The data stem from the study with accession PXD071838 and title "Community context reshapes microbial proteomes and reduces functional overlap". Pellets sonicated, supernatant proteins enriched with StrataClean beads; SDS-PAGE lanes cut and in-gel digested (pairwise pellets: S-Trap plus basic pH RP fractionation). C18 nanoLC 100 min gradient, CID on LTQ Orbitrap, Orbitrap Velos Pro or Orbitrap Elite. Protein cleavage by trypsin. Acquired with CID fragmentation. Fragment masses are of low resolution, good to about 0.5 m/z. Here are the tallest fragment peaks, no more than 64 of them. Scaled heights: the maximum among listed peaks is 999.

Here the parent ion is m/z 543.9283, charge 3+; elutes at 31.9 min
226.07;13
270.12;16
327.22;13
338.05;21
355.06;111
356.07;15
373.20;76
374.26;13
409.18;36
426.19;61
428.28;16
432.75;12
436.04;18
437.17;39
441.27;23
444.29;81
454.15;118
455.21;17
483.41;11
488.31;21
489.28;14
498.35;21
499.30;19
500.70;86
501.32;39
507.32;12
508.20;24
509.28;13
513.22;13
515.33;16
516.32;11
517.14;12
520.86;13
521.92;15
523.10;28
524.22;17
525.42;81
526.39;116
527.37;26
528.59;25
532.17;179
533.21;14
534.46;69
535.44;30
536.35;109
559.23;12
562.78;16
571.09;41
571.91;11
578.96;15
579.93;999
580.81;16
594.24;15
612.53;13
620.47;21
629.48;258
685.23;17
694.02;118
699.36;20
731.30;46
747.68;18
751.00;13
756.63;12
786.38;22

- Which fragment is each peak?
  - b3-H2O or y3-H2O, 355.06
- y7++ or a4, 444.29
- b4-H2O, 454.15
- b4-H2O iso1, 455.21
- y4, 488.31
- y8++, 500.70
- y9++, 536.35
- y10++, 579.93
- y11++ or b11++, 629.48
- y12++, 694.02
- y6, 731.30

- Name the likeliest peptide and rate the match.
  ENEVSALRNEDPEK
Confidence: very strong
Not ruled out: none found

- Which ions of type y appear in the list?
  y4, y6, y8, y9, y10 and y12.